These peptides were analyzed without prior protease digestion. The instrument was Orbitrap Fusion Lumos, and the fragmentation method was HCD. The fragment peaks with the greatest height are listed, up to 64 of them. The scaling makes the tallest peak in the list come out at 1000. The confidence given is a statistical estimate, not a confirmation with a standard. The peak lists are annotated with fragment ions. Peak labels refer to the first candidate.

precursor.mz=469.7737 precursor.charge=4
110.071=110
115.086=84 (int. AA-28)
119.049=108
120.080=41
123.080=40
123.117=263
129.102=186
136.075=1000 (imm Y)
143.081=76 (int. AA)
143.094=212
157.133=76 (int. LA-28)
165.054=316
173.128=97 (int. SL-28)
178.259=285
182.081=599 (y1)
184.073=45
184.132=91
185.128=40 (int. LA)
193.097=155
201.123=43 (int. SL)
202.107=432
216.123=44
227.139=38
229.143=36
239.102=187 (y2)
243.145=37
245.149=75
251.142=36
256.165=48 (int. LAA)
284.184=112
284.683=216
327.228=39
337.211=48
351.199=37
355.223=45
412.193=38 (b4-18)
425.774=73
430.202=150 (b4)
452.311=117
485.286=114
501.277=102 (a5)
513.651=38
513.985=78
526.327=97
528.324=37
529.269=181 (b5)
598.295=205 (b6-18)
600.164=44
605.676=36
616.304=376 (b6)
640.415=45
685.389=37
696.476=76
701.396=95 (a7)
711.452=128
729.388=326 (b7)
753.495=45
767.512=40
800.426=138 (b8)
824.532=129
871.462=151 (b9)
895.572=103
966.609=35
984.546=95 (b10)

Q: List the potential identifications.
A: ERSGVSLAALKKALAAAGY
Estimated confidence: 0.99
Next best: none in contention

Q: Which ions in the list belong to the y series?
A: y1 and y2.

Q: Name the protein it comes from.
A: Histone H1.4 (H1-4, P10412), residues 53 to 71; the same sequence is also encoded elsewhere (other genes: 2).

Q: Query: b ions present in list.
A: b4, b5, b6, b7, b8, b9 and b10.